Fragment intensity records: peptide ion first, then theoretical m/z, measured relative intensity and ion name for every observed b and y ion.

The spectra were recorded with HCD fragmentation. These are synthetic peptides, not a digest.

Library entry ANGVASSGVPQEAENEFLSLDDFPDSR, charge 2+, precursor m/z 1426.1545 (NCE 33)
262.1510 86 y2
474.2307 49 y4
621.2991 100 y5
736.3260 32 y6
851.3530 33 y7
1051.4691 46 y9
1164.5531 17 y10

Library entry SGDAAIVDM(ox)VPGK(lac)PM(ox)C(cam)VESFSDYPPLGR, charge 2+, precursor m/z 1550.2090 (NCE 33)
175.1190 14 y1
402.1619 78 b5
515.2460 49 b6
539.3300 83 y5
614.3144 29 b7
702.3933 100 y6
729.3414 37 b8

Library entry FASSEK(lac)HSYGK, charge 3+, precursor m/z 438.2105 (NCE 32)
147.1128 23 y1
204.1343 42 y2
219.1128 43 b2
296.1479 5 y5²⁺
367.1976 23 y3
396.2060 7 y6²⁺
454.2296 36 y4
460.7272 12 y7²⁺
504.2433 43 y8²⁺
547.7593 100 y9²⁺
555.2485 4 b9²⁺
583.2778 59 y10²⁺
591.2885 41 y5
791.4046 23 y6
920.4472 9 y7
1007.4792 10 y8

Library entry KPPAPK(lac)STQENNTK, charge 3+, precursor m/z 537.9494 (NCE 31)
147.1128 54 y1
197.6261 4 b4²⁺
226.1550 26 b2
248.1605 13 y2
303.1481 1 y5²⁺
323.2078 8 b3
346.2105 51 b6²⁺
362.2034 7 y3
389.7265 16 b7²⁺
394.2449 75 b4
417.7012 11 y7²⁺
461.2173 22 y8²⁺
476.2463 59 y4
491.2976 14 b5
504.2797 6 b9²⁺
561.2753 1 y9²⁺
605.2889 55 y5
609.8017 28 y10²⁺
645.3203 2 y11²⁺
691.4138 51 b6
733.3475 100 y6
742.3730 1 y13²⁺
778.4457 13 b7
834.3952 41 y7
879.4935 8 b8
921.4272 68 y8
1007.5520 5 b9
1364.6804 3 b12

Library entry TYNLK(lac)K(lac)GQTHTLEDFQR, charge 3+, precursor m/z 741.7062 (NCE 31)
175.1190 65 y1
265.1183 66 b2
303.1775 11 y2
379.1612 52 b3
450.2459 31 y3
454.7273 6 y7²⁺
492.2453 14 b4
523.2567 4 y8²⁺
565.2729 15 y4
573.7805 1 y9²⁺
637.8098 7 y10²⁺
666.3206 73 y11²⁺
692.3614 14 b5
694.3155 26 y5
765.4016 4 b12²⁺
766.3786 100 y12²⁺
807.3995 17 y6
866.4366 95 y13²⁺
892.4775 8 b6
908.4472 45 y7
922.9787 47 y14²⁺
949.4989 4 b7
960.9705 3 b15²⁺
980.0002 42 y15²⁺
1045.5061 28 y8
1146.5538 1 y9
1178.6052 2 b9
1331.6339 14 y11
1531.7500 11 y12

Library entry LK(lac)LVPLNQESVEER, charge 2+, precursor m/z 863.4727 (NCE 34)
175.1190 6 y1
304.1616 4 y2
314.2074 54 b2
427.2915 35 b3
433.2041 2 y3
526.3599 3 b4
532.2725 1 y4
600.7964 4 y10²⁺
619.3046 5 y5
650.3306 1 y11²⁺
876.4058 2 y7
990.4487 5 y8
1103.5327 3 y9
1200.5854 100 y10
1299.6539 14 y11
1412.7380 17 y12

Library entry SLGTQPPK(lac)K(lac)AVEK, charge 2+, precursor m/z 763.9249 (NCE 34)
147.1128 6 y1
201.1234 19 b2
258.1448 18 b3
276.1554 4 y2
359.1925 6 b4
375.2238 2 y3
441.2400 1 b8²⁺
446.2609 6 y4
472.2766 7 y7²⁺
487.2511 3 b5
520.8030 23 y8²⁺
646.3770 5 y5
846.4931 4 y6
943.5459 18 y7
1040.5986 100 y8
1152.6259 4 b10
1326.7263 2 y11

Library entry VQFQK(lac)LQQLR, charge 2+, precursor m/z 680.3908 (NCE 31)
175.1190 35 y1
228.1343 90 b2
288.2030 17 y2
352.1923 1 b5²⁺
375.2027 15 b3
416.2616 21 y3
493.2931 3 y7²⁺
503.2613 2 b4
544.3202 44 y4
566.8273 8 y8²⁺
593.3350 1 b9²⁺
657.4042 52 y5
703.3774 7 b5
816.4614 1 b6
857.5203 47 y6
944.5200 1 b7
985.5789 41 y7
1072.5786 2 b8
1132.6473 100 y8
1185.6626 1 b9
1260.7059 1 y9

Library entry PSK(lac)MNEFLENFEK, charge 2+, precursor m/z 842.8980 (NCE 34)
147.1128 75 y1
185.0921 48 b2
276.1554 63 y2
385.2082 98 b3
390.2003 14 y6²⁺
423.2238 56 y3
516.2487 41 b4
537.2667 100 y4
585.2773 10 y9²⁺
630.2916 26 b5
666.3093 69 y5
759.3342 38 b6
779.3934 73 y6
926.4618 65 y7
1019.4866 20 b8
1055.5044 45 y8
1148.5293 17 b9
1169.5474 87 y9
1262.5721 35 b10
1300.5878 66 y10
1500.7039 20 y11
1587.7360 33 y12

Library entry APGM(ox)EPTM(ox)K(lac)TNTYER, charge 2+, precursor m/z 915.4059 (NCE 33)
169.0972 21 b2
175.1190 54 y1
226.1186 30 b3
304.1616 54 y2
373.1540 37 b4
467.2249 14 y3
502.1966 44 b5
568.2725 12 y4
664.8112 49 y10²⁺
682.3155 33 y5
783.3632 62 y6
879.8873 29 y14²⁺
983.4792 54 y7
1130.5146 15 y8
1231.5624 25 y9
1328.6151 100 y10
1457.6577 19 y11

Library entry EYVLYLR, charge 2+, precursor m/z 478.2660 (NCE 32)
175.1190 26 y1
282.6788 2 y4²⁺
288.2030 18 y2
293.1132 15 b2
392.1816 3 b3
451.2664 100 y3
505.2657 1 b4
564.3504 96 y4
663.4188 47 y5
668.3290 47 b5
781.4131 5 b6
826.4822 1 y6